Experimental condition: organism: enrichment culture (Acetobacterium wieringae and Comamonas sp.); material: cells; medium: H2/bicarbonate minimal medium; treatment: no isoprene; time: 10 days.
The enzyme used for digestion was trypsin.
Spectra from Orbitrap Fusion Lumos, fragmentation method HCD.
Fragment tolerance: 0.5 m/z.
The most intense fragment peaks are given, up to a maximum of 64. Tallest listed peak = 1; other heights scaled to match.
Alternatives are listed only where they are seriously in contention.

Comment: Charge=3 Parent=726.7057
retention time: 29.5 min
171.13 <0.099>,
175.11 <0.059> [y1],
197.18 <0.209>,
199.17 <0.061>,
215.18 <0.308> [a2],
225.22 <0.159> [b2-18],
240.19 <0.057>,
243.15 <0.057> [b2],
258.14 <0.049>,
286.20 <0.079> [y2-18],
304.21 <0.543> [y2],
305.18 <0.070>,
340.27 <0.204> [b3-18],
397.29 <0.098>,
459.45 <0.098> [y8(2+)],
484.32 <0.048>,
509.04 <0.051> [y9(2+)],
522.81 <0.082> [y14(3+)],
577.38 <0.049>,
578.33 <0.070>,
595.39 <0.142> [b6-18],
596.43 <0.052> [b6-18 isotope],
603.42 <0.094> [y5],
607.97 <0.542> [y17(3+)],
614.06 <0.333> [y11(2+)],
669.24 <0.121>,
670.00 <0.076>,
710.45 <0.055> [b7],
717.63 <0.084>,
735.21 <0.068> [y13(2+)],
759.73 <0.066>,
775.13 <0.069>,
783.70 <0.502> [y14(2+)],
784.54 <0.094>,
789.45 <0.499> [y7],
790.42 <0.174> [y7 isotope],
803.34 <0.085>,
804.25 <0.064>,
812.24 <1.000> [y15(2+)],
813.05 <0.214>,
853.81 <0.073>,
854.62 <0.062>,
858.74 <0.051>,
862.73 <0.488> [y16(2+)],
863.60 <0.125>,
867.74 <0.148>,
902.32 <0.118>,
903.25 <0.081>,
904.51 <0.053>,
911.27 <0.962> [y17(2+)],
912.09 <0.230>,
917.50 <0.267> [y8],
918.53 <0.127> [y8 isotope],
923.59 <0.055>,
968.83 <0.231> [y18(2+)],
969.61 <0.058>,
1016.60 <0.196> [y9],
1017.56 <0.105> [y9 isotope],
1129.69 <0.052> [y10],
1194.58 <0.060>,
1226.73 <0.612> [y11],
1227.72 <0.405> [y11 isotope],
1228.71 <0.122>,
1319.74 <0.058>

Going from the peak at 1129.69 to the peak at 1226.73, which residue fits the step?
Between the peaks lies a gap of 97.04, matching proline (P), for which the residue mass is 97.05.

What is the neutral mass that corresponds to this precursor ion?
The value is 2177.095 Da, the product of (m/z − 1.00728) and 3.

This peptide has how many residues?
It has 20 residues.

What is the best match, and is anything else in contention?
ELDPTGPNQPIVKGEAIDER (0.99)

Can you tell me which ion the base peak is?
m/z 812.24 is labelled y15(2+), which refers to the last 15 residues (GPNQPIVKGEAIDER), charge 2+.

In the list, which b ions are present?
b2 and b7.

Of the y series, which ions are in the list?
y1, y2, y5, y7, y8, y9, y10, y11, y13, y14, y15, y16, y17 and y18.

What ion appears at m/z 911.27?
m/z 911.27 is y17(2+): the last 17 residues (PTGPNQPIVKGEAIDER), charge 2+.